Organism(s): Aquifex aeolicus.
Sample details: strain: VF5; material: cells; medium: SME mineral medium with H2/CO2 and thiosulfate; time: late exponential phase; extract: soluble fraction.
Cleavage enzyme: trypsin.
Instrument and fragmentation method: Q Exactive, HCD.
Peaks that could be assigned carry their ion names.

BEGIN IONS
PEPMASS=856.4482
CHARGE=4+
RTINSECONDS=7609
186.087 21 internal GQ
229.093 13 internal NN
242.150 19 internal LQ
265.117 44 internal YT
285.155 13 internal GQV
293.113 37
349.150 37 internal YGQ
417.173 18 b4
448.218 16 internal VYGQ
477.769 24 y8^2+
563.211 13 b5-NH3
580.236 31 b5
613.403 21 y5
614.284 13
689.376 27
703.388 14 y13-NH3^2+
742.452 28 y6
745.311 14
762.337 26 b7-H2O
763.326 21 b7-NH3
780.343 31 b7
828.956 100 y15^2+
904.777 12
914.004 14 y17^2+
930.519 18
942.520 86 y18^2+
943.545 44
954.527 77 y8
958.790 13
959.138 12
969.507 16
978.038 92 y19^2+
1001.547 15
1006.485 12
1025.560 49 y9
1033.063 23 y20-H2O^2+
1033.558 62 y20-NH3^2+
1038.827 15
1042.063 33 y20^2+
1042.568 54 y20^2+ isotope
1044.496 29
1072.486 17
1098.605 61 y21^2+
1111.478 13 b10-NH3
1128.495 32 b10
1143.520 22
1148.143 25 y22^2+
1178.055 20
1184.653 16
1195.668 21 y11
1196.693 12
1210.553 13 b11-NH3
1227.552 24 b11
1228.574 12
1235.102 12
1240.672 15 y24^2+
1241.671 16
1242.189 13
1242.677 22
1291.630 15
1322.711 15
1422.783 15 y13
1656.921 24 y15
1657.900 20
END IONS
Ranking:
1. TSNNYTVYGQVLQAGGIPHNLGIAPDEPQKLK	0.99
Modifications: none
Error: +0.2 ppm
Explained intensity: 71%
Bond coverage: 17 of 31
Stretches of unproven order: T1-N4, T6-V7, G9-Q10, G16-I17, P18-H19, N20-L21, G22-I23, P25-D26, P28-K32